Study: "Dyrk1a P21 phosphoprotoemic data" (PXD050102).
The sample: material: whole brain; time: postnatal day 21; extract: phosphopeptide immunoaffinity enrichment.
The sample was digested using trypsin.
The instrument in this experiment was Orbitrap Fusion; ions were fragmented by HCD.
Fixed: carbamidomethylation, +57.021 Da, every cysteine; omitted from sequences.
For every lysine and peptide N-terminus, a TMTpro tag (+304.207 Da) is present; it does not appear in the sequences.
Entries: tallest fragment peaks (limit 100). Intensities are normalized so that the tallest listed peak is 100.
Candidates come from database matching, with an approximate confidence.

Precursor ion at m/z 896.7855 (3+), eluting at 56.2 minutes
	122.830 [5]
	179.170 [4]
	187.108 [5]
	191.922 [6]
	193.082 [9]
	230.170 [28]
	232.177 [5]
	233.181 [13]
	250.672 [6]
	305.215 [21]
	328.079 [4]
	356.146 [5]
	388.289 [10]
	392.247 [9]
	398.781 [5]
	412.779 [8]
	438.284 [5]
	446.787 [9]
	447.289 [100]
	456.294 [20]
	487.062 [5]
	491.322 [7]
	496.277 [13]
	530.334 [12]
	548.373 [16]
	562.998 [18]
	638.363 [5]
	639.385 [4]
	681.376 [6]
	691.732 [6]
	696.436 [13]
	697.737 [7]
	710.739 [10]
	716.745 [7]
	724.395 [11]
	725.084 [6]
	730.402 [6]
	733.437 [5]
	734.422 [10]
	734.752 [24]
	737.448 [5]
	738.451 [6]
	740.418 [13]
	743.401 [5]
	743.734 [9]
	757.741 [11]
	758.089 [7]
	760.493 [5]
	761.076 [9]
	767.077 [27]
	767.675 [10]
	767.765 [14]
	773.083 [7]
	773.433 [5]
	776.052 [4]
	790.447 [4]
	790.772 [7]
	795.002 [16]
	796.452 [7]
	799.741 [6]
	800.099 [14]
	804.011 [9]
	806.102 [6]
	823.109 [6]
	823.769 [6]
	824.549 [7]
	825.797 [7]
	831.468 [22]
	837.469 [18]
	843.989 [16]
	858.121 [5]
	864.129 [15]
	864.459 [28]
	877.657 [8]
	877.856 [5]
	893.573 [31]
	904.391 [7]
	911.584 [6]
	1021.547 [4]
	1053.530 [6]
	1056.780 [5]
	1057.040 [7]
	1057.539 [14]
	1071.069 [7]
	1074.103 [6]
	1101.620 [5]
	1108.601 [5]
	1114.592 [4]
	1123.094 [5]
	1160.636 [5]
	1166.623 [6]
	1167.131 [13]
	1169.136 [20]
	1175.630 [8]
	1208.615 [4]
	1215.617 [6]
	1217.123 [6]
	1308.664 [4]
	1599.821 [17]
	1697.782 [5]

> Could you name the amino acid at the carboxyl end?
Serine [S].

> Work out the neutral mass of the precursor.
Subtract 1.00728 from the m/z and multiply the result by 3: 2687.335 Da.

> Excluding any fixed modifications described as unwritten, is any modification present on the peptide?
Yes, record phosphorylation on S3 and phosphorylation on S7.

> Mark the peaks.
193.082 y2, 904.391 y9, 392.247 b1, 824.549 b2, 412.779 b2 2+, 496.277 b3 2+, 1599.821 y13-H3PO4, 893.573 b3-H3PO4, 447.289 b3-H3PO4 2+, 760.493 b6-H3PO4 2+, 843.989 b7-H3PO4 2+, 1114.592 b12-H3PO4 2+, 864.129 parent-H3PO4 3+, 356.146 int(PEE), 305.215 tag ion, 864.459 parent-H3PO4 3+ 13C

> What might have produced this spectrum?
SKS(ph)PPKS(ph)PEEEGAVSS
Confidence: 99%

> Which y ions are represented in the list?
y2 and y9.

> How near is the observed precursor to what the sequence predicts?
A theoretical m/z of 896.7832 puts the error at +2.6 ppm.

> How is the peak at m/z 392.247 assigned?
m/z 392.247 corresponds to b1, i.e. the first residue (S), charge 1+.

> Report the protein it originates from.
Serine/arginine-rich splicing factor 2 (Srsf2, Q62093), residues 206 to 221.